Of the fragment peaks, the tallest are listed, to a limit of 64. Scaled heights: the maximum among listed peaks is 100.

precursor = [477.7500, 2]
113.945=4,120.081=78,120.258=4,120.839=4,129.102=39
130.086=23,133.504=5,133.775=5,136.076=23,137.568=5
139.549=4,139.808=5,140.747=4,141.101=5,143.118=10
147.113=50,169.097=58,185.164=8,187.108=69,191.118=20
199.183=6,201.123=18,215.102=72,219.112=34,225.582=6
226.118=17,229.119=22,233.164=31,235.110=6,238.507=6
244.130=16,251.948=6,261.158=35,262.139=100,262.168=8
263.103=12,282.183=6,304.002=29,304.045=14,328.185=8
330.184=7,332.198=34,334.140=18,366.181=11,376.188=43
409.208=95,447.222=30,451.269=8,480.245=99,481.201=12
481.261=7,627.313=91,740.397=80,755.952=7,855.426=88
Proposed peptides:
#1 VDLFAFDK (prob. 99%)
Chemical formula: C46H67N9O13 | Theoretical neutral mass: 953.4858 Da | Matched intensity: 81% | Bonds covered: 7 of 7 | Organism: Helicobacter cinaedi | Precursor neutral mass: 953.485 Da | Order not fixed by the main ion series: none
Peak annotations:
F immonium	120.081
y1-H2O	129.102
y1-NH3	130.086
y1	147.113
a2	187.108
int(FA-CO)	191.118
int(DL-CO)	201.123
b2	215.102
int(FA)	219.112
int(DL)	229.119
int(LF-CO)	233.164
y2-H2O	244.130
int(LF)	261.158
y2	262.139
int(FD)	263.103
b3	328.185
int(LFA)	332.198
int(AFD)	334.140
int(FAF)	366.181
int(DLF)	376.188
y3	409.208
int(DLFA)	447.222
y4	480.245
y5	627.313
y6	740.397
y7	855.426

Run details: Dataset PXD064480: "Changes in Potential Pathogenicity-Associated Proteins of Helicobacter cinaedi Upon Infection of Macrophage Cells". The sample material stems from Helicobacter cinaedi CCUG 18818 = ATCC BAA-847. Peptides were produced with trypsin as the protease. Spectrometer: Q Exactive HF.